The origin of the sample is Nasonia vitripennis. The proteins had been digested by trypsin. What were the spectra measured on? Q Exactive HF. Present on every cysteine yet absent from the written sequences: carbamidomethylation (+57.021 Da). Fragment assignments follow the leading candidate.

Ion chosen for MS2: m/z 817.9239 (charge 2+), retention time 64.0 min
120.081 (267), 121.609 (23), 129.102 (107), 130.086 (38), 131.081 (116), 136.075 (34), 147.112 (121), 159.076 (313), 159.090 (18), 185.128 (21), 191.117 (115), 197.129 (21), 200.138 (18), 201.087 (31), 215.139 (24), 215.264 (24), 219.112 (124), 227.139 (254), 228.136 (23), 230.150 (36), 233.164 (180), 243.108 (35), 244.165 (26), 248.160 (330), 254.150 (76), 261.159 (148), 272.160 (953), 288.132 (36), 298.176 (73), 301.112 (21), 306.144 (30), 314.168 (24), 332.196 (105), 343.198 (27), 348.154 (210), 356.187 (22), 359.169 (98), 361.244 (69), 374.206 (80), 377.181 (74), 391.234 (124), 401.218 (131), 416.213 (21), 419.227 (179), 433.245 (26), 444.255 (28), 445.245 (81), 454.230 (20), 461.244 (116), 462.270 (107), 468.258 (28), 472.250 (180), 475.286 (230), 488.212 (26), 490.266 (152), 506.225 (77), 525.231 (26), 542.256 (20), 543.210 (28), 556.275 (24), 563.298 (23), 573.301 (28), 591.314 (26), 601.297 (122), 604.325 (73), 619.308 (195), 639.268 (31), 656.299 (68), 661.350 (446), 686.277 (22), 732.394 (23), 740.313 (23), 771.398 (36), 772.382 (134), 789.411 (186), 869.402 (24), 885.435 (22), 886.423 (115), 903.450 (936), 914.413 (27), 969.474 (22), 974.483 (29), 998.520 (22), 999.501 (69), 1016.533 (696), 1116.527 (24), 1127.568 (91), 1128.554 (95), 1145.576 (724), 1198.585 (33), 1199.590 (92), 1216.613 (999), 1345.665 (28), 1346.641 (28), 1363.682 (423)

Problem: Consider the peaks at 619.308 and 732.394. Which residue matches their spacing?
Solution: The gap is 113.086, which matches leucine or isoleucine (L/I), residue mass 113.084.

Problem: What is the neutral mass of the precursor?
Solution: It comes to 1633.833 Da, via (m/z − 1.00728) × 2.

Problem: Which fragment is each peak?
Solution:
147.112,y1
248.160,y2
361.244,y3
475.286,y4
604.325,y5
661.350,y6
789.411,y7
903.450,y8
1016.533,y9
1145.576,y10
1216.613,y11
1363.682,y12
159.076,b2
272.160,b3
419.227,b4
490.266,b5
619.308,b6
732.394,b7
974.483,b9
129.102,y1-H2O
130.086,y1-NH3
230.150,y2-H2O
771.398,y7-H2O
772.382,y7-NH3
885.435,y8-H2O
886.423,y8-NH3
998.520,y9-H2O
999.501,y9-NH3
1127.568,y10-H2O
1128.554,y10-NH3
1199.590,y11-NH3
1345.665,y12-H2O
254.150,b3-H2O
401.218,b4-H2O
472.250,b5-H2O
601.297,b6-H2O
131.081,a2
244.165,a3
391.234,a4
462.270,a5
591.314,a6
185.128,int(AL)
191.117,int(FA-CO)
197.129,int(IT-H2O)
200.138,int(IN-CO)
201.087,int(AE)
215.139,int(IT)
219.112,int(FA)
228.136,int(IN)
233.164,int(LF-CO)
243.108,int(NQ)
261.159,int(LF)
301.112,int(GEN)
314.168,int(AEI)
332.196,int(ALF)
348.154,int(FAE)
120.081,immonium F

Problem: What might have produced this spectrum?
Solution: SALFAEINQGENITK (0.99)

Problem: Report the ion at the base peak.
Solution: m/z 1216.613 corresponds to y11, i.e. the last 11 residues (AEINQGENITK), charge 1+.

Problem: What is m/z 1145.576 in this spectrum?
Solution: m/z 1145.576 is y10: the last 10 residues (EINQGENITK), charge 1+.

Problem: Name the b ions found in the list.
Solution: b2, b3, b4, b5, b6, b7 and b9.

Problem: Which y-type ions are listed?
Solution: y1, y2, y3, y4, y5, y6, y7, y8, y9, y10, y11 and y12.